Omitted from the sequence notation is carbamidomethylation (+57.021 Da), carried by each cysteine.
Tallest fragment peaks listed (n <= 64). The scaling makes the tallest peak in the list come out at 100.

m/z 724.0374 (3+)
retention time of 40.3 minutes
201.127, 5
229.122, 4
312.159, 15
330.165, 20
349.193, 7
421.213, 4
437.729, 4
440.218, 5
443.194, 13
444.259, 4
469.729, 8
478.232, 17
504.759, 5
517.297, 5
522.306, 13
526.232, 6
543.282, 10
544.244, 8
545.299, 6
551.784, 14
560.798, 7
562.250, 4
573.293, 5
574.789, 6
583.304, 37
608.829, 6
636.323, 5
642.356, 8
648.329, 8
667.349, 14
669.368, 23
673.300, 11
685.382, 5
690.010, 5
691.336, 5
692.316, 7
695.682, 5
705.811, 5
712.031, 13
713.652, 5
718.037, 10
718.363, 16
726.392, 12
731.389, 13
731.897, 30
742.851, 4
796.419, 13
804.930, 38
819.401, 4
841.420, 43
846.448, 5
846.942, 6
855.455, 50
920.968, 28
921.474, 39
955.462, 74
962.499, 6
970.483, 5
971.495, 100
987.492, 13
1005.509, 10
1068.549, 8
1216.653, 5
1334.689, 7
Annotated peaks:
- 522.31: y4+
- 669.37: y5+
- 726.39: y6+
- 841.42: y7+
- 421.21: y7++
- 955.46: y8+
- 478.23: y8++
- 1068.55: y9+
- 583.30: y10++
- 667.35: y12++
- 731.39: y13++
- 804.93: y14++
- 855.46: y15++
- 920.97: y16++
- 971.50: y17++
- 229.12: b2+
- 330.17: b3+
- 562.25: b5+
- 1005.51: b9+
- 551.78: b10++
- 469.73: y8-NH3++
- 574.79: y10-NH3++
- 796.42: y14-NH3++
- 846.45: y15-H2O++
- 846.94: y15-NH3++
- 962.50: y17-H2O++
- 312.16: b3-H2O+
- 443.19: b4-H2O+
- 544.24: b5-H2O+
- 819.40: b7-H2O+
- 987.49: b9-H2O+
- 742.85: b14-NH3++
- 201.13: a2+
- 718.04: p-H2O+++
- 718.36: p-NH3+++
- 444.26: internal-FKPA
- 921.47: y16++ 13C
ID: EVTMTFKPAPINN[+0.9840]GFTFVR [0.99]
Modifications: deamidation on N13; Molecular formula: C100H152N24O28S; Calculated monoisotopic mass: 2169.0929 Da; Precursor error: -1.1 ppm; Bonds covered: 13 of 18; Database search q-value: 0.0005; Measured neutral mass: 2169.090 Da; Residues the ladder does not order: E1-V2, P8-A9, T16-R19

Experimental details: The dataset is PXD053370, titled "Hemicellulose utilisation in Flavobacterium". Sampled organism(s): Flavobacterium sp. F52. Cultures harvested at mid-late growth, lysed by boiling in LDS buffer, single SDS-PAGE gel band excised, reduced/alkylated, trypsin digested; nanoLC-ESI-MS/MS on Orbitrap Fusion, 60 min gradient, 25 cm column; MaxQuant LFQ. Sample details: strain: DSM2064 (UW101); material: whole cells; medium: minimal A medium with xyloglucan. Peptides were produced with trypsin as the protease. Run on Orbitrap Fusion.